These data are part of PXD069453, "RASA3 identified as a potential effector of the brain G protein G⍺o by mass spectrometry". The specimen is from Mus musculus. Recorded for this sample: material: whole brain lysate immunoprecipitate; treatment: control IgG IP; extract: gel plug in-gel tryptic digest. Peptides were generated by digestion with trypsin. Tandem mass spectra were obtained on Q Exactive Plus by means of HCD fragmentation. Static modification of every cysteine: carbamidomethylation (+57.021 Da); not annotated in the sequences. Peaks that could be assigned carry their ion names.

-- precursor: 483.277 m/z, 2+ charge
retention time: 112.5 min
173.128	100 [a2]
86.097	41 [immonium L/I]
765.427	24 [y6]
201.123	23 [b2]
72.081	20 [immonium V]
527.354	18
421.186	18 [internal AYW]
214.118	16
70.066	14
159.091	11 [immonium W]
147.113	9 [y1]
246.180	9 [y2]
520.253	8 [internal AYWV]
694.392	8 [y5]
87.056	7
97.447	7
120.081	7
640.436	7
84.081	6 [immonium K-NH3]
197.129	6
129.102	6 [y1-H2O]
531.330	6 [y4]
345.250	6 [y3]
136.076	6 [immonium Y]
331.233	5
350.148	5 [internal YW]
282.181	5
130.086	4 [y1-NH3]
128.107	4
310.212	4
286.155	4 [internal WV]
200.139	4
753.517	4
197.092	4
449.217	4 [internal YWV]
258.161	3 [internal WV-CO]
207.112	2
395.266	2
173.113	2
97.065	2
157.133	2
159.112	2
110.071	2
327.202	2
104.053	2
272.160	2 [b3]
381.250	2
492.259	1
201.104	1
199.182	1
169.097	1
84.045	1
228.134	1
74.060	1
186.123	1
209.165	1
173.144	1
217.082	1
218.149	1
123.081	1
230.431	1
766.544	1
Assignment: SLAYWVVK
How sure: secure, 99%
Modified residues: none
Elemental formula: C48H72N10O11
Calculated mass: 964.5382 Da
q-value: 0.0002
Protein's organism: Mus musculus
Measured neutral mass: 964.539 Da
Stretches of unproven order: S1-L2